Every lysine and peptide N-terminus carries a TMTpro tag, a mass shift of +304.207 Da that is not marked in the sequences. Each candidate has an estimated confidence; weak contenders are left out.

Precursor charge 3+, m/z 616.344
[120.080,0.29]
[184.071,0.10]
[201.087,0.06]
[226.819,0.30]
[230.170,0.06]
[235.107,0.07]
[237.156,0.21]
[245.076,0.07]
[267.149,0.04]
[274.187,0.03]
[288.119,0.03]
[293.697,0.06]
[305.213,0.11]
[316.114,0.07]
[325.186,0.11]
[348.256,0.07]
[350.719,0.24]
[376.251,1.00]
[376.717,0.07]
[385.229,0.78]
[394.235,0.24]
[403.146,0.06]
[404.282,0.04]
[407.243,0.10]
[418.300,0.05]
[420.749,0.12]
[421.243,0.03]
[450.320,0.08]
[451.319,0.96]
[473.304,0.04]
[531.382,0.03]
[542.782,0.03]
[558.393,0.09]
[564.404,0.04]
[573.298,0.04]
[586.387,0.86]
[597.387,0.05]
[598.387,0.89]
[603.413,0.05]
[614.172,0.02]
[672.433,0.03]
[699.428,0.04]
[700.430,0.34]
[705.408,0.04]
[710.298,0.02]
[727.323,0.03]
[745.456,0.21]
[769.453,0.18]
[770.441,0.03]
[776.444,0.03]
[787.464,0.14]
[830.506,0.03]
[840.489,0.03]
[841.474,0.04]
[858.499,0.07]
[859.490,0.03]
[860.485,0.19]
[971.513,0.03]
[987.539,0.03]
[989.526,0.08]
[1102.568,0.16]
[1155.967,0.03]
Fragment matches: 451.319 (y1+); 598.387 (y2+); 745.456 (y3+); 860.485 (y4+); 989.526 (y5+); 376.251 (b1+); 473.304 (b2+); 586.387 (b3+); 700.430 (b4+); 787.464 (b5+); 858.499 (b6+); 987.539 (b7+); 1102.568 (b8+); 971.513 (y5-H2O+); 769.453 (b5-H2O+); 770.441 (b5-NH3+); 840.489 (b6-H2O+); 841.474 (b6-NH3+); 348.256 (a1+); 558.393 (a3+); 672.433 (a4+); 830.506 (a6+); 201.087 (internal AE); 245.076 (internal ED); 288.119 (internal SAE); 316.114 (internal AED); 325.186 (internal PLN); 403.146 (internal SAED); 120.080 (imm. F); 305.213 (cleaved tag)
Putative IDs:
#1 APLNSAEDFFK - secure
PTMs: only the fixed ones
Theoretical neutral mass: 1846.0122 Da
Intensity explained: 67%
Neutral mass: 1846.010 Da
Termini: one end was not made by the enzyme

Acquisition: Enzymatic digestion was performed using trypsin. Spectra were acquired on Orbitrap Fusion Lumos.